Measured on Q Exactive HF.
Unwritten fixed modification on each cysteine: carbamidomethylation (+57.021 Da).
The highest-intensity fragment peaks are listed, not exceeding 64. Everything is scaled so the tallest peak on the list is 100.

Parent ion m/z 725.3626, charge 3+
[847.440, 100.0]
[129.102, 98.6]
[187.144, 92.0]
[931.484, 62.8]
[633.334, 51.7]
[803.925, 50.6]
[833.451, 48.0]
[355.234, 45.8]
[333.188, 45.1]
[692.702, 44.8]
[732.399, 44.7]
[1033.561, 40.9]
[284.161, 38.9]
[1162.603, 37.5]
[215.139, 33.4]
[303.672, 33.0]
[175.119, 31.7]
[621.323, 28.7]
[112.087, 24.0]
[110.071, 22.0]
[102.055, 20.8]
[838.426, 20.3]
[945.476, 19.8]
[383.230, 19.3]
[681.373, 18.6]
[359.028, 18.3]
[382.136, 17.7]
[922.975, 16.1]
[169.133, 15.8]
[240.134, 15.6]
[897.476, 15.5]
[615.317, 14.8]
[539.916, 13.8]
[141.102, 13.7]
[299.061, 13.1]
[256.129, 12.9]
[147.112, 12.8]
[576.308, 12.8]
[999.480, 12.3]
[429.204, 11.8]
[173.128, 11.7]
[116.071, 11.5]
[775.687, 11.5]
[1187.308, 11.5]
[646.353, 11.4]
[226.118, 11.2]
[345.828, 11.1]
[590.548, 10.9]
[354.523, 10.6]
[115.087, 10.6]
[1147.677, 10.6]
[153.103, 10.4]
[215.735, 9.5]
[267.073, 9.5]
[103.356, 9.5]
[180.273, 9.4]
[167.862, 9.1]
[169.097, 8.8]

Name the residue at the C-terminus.
R (arginine).

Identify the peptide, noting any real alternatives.
TIS[+79.9663]VSGSTAKETVTVGKDGTR
Match probability: 95%

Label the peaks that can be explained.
{"Imm-E": 102.055, "Imm-R-NH3": 112.087, "y1": 175.119, "a2": 187.144, "b2": 215.139, "internal S[+79.9663]V": 267.073, "b3-H3PO4": 284.161, "y3": 333.188, "b3": 382.136, "b4-H3PO4": 383.230, "y5": 576.308, "y6-H2O": 615.317, "y6": 633.334, "y13++": 681.373, "p-H3PO4+++": 692.702, "y7": 732.399, "y16++": 803.925, "y8": 833.451, "y17-H2O++": 838.426, "y17++": 847.440, "y19-H3PO4++": 931.484, "y10": 1033.561, "y11": 1162.603}

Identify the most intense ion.
m/z: 847.440 | Ion: y17++ | Description: the last 17 residues (SGSTAKETVTVGKDGTR), charge 2+

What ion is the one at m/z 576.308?
The ion observed at m/z 576.308 is y5. It represents the last 5 residues (KDGTR), charge 1+.

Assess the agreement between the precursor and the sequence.
m/z calculated: 725.3615. Resulting error: +1.5 ppm.

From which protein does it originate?
DmX-like protein 2 (DMXL2, Q8TDJ6), residues 1398 to 1418.